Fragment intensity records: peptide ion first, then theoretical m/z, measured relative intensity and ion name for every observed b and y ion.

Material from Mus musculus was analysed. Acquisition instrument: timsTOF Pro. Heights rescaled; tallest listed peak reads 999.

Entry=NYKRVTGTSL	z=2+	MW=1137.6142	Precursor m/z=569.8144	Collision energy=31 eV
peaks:
1024.5786 [224] <y9>;
1007.5269 [116] <b9>;
920.4948 [694] <b8>;
861.5153 [999] <y8>;
819.4471 [465] <b7>;
762.4257 [273] <b6>;
733.4203 [529] <y7>;
661.3780 [234] <b5>;
577.3192 [84] <y6>;
562.3096 [627] <b4>;
478.2508 [202] <y5>;
406.2085 [22] <b3>;
377.2031 [93] <y4>;
320.1816 [153] <y3>

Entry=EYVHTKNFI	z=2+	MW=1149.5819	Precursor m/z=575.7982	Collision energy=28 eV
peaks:
1021.5466 [251] <y8>;
1019.4945 [65] <b8>;
872.4261 [417] <b7>;
858.4832 [582] <y7>;
759.4148 [999] <y6>;
758.3832 [604] <b6>;
630.2882 [367] <b5>;
622.3559 [834] <y5>;
529.2405 [417] <b4>;
521.3082 [431] <y4>;
393.2133 [431] <y3>;
392.1816 [388] <b3>

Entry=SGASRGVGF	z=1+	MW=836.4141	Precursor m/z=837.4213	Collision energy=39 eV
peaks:
693.3679 [691] <y7>;
672.3423 [506] <b8>;
622.3307 [506] <y6>;
615.3209 [925] <b7>;
535.2987 [999] <y5>;
516.2525 [432] <b6>;
459.2310 [691] <b5>

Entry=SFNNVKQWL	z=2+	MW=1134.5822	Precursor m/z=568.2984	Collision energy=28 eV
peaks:
1004.4948 [760] <b8>;
901.4890 [954] <y7>;
818.4155 [999] <b7>;
787.4461 [749] <y6>;
690.3569 [760] <b6>;
673.4032 [261] <y5>;
574.3348 [897] <y4>;
562.2620 [726] <b5>;
463.1936 [579] <b4>;
318.1812 [534] <y2>

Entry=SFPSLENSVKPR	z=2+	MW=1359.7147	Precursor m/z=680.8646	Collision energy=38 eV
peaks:
1029.5687 [506] <y9>;
961.4625 [120] <b9>;
942.5367 [999] <y8>;
829.4526 [959] <y7>;
700.4100 [893] <y6>;
586.3671 [626] <y5>;
419.1925 [639] <b4>;
400.2667 [773] <y3>;
332.1605 [293] <b3>

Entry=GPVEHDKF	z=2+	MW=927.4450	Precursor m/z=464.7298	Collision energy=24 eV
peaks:
774.3781 [485] <y6>;
763.3734 [320] <b7>;
675.3097 [999] <y5>;
635.2784 [390] <b6>;
546.2671 [609] <y4>;
520.2514 [90] <b5>;
409.2082 [250] <y3>

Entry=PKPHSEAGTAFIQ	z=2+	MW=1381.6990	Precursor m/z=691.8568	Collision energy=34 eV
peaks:
976.4847 [999] <b10>;
923.4469 [97] <y9>;
905.4476 [118] <b9>;
804.3999 [97] <b8>;
747.3784 [601] <b7>;
707.3723 [193] <y7>;
676.3413 [730] <b6>;
636.3351 [601] <y6>;
547.2987 [999] <b5>;
478.2660 [118] <y4>;
460.2667 [193] <b4>;
407.2289 [494] <y3>

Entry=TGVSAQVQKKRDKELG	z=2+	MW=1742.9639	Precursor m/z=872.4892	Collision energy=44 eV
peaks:
1101.6375 [556] <y9>;
1027.5895 [405] <b10>;
973.5789 [773] <y8>;
899.4945 [424] <b9>;
845.4839 [311] <y7>;
771.3995 [311] <b8>;
717.3890 [942] <y6>;
643.3409 [999] <b7>;
561.2878 [189] <y5>;
544.2726 [622] <b6>;
446.2609 [424] <y4>;
345.1768 [396] <b4>

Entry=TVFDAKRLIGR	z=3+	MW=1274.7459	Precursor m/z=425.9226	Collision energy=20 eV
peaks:
587.8564 [338] <y10^2+>;
538.3222 [999] <y9^2+>;
522.8137 [106] <b9^2+>;
464.7880 [217] <y8^2+>;
458.3085 [58] <y4>;
407.2745 [137] <y7^2+>;
371.7560 [93] <y6^2+>;
348.1918 [141] <b3>

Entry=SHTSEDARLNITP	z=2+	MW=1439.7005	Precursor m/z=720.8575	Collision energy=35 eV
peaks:
899.4945 [805] <y8>;
784.4676 [999] <y7>;
713.4304 [626] <y6>;
657.2474 [716] <b6>;
542.2205 [865] <b5>;
326.1459 [373] <b3>

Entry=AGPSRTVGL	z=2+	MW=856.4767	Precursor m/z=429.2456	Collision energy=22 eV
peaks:
786.4468 [468] <y8>;
729.4254 [974] <y7>;
726.3893 [847] <b8>;
669.3679 [999] <b7>;
632.3726 [303] <y6>;
570.2994 [911] <b6>;
545.3406 [708] <y5>;
469.2518 [708] <b5>;
313.1506 [911] <b4>